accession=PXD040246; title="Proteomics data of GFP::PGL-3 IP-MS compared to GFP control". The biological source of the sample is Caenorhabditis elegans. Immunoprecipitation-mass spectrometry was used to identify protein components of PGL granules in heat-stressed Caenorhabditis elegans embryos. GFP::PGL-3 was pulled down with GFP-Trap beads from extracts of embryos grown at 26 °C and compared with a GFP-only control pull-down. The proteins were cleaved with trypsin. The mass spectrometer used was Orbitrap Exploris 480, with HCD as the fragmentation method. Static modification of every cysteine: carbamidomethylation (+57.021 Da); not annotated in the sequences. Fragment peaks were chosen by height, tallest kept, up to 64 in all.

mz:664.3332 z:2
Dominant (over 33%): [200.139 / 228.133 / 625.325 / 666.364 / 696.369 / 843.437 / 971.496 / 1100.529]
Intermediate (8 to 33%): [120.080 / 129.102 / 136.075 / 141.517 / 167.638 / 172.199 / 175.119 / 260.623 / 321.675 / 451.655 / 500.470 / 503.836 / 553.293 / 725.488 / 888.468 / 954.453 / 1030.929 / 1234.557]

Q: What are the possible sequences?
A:
* NLEQFASSYLR (0.99)

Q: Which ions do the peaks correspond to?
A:
ion	m/z
imm(F)	120.08
imm(Y)	136.08
y1	175.12
a2	200.14
b2	228.13
y5	625.33
y6	696.37
y7	843.44
y8	971.50
y9	1100.53

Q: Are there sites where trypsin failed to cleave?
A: No site was missed.

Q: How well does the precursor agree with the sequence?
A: Theory gives m/z 664.3357; the error is then -3.7 ppm.

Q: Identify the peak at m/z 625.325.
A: At m/z 625.325 the ion is y5, which denotes the last 5 residues (SSYLR), charge 1+.